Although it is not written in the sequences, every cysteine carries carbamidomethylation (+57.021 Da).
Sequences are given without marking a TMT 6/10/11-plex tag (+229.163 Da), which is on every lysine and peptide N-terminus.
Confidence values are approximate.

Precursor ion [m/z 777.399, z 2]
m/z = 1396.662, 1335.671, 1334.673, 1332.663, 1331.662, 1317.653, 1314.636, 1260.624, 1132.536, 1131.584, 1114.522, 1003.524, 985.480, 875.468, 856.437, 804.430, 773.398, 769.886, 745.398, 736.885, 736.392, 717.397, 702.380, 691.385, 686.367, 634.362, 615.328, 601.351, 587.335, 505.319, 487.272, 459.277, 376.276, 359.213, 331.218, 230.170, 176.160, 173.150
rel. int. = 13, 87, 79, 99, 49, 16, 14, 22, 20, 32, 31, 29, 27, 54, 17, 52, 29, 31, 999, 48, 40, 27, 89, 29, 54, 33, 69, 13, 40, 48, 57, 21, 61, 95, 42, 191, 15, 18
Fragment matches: 376.276 y1; 505.319 y2; 634.362 y3; 359.213 b1; 487.272 b2; 615.328 b3; 686.367 b4; 773.398 b5; 717.397 y4-CH4SO; 804.430 y5-CH4SO; 875.468 y6-CH4SO; 1003.524 y7-CH4SO; 1131.584 y8-CH4SO; 856.437 b6-CH4SO; 985.480 b7-CH4SO; 1114.522 b8-CH4SO; 331.218 a1; 459.277 a2; 587.335 a3; 745.398 precursor-CH4SO++; 230.170 tag ion
Ranked matches:
- EQQASM(ox)EEK | very strong, 99%
PTMs: oxidation on M6
Molecular formula: C58[13C]8H110N14[15N]2O24S
Calculated mass: 1552.7809 Da
Cleavages seen: 8 of 8
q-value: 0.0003

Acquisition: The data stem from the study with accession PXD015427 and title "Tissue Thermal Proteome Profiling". Organism of origin: Rattus norvegicus. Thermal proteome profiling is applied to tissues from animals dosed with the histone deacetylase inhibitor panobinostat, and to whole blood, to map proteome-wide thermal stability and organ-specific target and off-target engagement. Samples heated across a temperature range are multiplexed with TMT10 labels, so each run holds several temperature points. Protein cleavage by trypsin. Fragmentation was carried out by HCD, with Q Exactive as the instrument.